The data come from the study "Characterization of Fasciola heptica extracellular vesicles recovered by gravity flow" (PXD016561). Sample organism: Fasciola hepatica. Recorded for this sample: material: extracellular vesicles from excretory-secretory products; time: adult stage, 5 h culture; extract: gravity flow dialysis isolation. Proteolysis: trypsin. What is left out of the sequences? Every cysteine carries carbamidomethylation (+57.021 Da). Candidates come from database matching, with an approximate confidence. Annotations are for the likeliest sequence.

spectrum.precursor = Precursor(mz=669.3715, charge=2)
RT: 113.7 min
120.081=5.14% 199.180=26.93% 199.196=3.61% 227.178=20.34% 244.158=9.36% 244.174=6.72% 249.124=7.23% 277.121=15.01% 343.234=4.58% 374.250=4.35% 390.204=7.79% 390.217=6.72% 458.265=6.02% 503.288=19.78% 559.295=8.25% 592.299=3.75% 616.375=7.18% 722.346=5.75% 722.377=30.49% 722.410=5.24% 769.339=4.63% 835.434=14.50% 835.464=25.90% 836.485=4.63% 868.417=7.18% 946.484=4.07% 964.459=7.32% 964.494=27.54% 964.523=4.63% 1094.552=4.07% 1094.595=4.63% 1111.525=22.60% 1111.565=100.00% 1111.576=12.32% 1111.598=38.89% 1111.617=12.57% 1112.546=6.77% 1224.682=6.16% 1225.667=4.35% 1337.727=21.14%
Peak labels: 343.23: y3 +VPK, 458.27: y4 +D, 722.38: y6 +YT, 835.46: y7 +L, 964.49: y8 +E, 1111.57: y9 +F, 1224.68: y10 +I, 227.18: b2 +II, 374.25: b3 +F, 503.29: b4 +E, 616.38: b5 +L, 1094.60: b9, 946.48: y8-H2O, 1094.55: y9-NH3, 199.18: a2, 249.12: internal-FE-CO, 277.12: internal-FE, 390.20: internal-IFE, 120.08: imm F
Leading candidate: IIFELYTDVPK
Certainty: 99%
Elemental formula: C65H100N12O18; Explained intensity: 61%; Bonds covered: 8 of 10; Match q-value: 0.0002; Source protein: Peptidyl-prolyl cis-trans isomerase (D915_005234, A0A2H1CB55); Order taken from the database: Y6-T7, P10-K11